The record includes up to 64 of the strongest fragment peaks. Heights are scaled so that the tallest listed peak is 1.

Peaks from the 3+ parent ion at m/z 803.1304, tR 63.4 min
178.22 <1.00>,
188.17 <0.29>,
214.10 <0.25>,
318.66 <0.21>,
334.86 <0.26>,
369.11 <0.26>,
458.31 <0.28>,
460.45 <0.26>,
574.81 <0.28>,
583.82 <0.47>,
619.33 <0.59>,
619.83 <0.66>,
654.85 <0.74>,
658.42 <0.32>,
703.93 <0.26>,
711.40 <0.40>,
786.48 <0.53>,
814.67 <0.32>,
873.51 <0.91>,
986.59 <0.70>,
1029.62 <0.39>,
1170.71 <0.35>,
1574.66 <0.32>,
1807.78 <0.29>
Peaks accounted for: y_4+ (458.31); y_6+ (658.42); y_7+ (786.48); y_8+ (873.51); y_9+ (986.59); y_11+ (1170.71); b_12++ (583.82); b_13++ (619.33); b_14++ (654.85); b_15++ (711.40); b_12-H2O++ (574.81); b_13++ M+1 (619.83)
Best candidate: ALTGRPGVNQTAAALLSQTVGLLR
How sure: 0.90
Formula: C104H183N33O32; Theoretical neutral mass: 2406.3707 Da; Error: -0.5 ppm; Backbone bonds with an ion: 8 of 23; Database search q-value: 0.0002; From protein: ATP synthase subunit b-delta (atpFH, A0R203); Position in protein: 330-353; Taxon: Mycolicibacterium smegmatis

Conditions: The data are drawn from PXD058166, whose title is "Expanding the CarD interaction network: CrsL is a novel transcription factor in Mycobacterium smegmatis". Source organism: Mycolicibacterium smegmatis. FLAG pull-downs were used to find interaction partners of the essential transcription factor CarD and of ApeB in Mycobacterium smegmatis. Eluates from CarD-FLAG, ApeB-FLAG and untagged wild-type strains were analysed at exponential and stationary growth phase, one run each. Recorded for this sample: material: cells; genotype: wild type (untagged); time: stationary phase (24 h); medium: Middlebrook 7H9 with 0.2% glycerol and 0.05% Tween 80; extract: anti-FLAG immunoprecipitation eluate. For digestion, trypsin was used. Fragmentation was carried out by HCD, with Orbitrap Fusion Lumos as the instrument.